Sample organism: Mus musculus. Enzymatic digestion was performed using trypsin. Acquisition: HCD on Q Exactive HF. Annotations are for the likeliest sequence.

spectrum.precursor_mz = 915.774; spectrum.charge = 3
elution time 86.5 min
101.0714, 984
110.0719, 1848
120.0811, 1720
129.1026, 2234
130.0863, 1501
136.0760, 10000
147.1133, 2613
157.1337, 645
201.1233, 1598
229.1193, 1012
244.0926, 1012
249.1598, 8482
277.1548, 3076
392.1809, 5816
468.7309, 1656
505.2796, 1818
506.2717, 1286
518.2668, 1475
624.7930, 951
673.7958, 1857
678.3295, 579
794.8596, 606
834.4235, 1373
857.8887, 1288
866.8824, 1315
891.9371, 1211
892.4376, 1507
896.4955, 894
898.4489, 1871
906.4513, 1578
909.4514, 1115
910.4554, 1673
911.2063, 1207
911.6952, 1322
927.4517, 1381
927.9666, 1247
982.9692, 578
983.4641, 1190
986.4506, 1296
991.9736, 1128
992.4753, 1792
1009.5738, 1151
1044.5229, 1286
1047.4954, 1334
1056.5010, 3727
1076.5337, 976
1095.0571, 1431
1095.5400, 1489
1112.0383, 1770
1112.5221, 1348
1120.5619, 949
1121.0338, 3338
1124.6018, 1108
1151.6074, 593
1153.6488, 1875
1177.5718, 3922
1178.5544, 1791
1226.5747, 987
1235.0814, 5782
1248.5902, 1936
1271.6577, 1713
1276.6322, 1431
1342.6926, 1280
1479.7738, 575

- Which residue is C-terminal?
  That is lysine (K).

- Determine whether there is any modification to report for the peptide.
  No modifications to list.

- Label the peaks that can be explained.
  147.1133 y1 +K | 896.4955 y8 | 1009.5738 y9 +L | 1124.6018 y10 +D | 1271.6577 y11 +F | 1342.6926 y12 +A | 1479.7738 y13 +H | 834.4235 y15^2 +ST | 891.9371 y16^2 +D | 927.4517 y17^2 +A | 991.9736 y18^2 +E | 1056.5010 y19^2 +E | 1121.0338 y20^2 +E | 1177.5718 y21^2 +L | 1235.0814 y22^2 +D | 277.1548 b2 +YL | 392.1809 b3 +D | 129.1026 y1-18 | 130.0863 y1-17 | 982.9692 y18-18^2 | 983.4641 y18-17^2 | 1047.4954 y19-18^2 | 1112.0383 y20-18^2 | 1112.5221 y20-17^2 | 1226.5747 y22-17^2 | 249.1598 a2 | 201.1233 internal SI | 229.1193 internal LD | 101.0714 immonium Q | 110.0719 immonium H | 120.0811 immonium F | 136.0760 immonium Y | 892.4376 y16^2 M+1 | 992.4753 y18^2 M+1

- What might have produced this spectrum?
  YLDLEEEADSTHAFDLGQNHSIIK
ID confidence: 99%

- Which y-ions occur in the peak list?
  y1, y8, y9, y10, y11, y12, y13, y15, y16, y17, y18, y19, y20, y21 and y22.

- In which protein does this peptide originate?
  BAG family molecular chaperone regulator 5 (Bag5, Q8CI32), residues 255 to 278.

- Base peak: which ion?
  The peak at m/z 136.0760 is immonium Y: the immonium ion of tyrosine.